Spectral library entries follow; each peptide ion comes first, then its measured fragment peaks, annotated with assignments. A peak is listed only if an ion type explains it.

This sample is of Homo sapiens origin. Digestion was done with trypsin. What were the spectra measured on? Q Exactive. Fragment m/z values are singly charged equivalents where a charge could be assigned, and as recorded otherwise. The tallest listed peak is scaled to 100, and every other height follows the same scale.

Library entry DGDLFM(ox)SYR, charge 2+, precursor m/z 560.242
BEGIN PEAKS
278.114: I = 7 y4-17^2+
288.082: I = 52 b3
321.156: I = 6 y2-17
425.214: I = 25 y3
508.251: I = 42 y4-64
572.250: I = 28 y4
655.319: I = 100 y5-64
719.319: I = 29 y5
768.408: I = 28 y6-64
832.403: I = 5 y6
883.433: I = 8 y7-64
END PEAKS
Certainty: very strong, 99%

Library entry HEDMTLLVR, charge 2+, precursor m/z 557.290
BEGIN PEAKS
197.128: I = 5 internal TL-18
215.139: I = 5 internal TL
239.114: I = 36 a2
249.098: I = 22 b2-18
267.108: I = 19 b2
364.126: I = 18 b3-18
601.403: I = 6 y5
732.446: I = 68 y6
847.473: I = 95 y7
958.502: I = 5 y8-18
976.512: I = 100 y8
END PEAKS
Certainty: very strong, 99%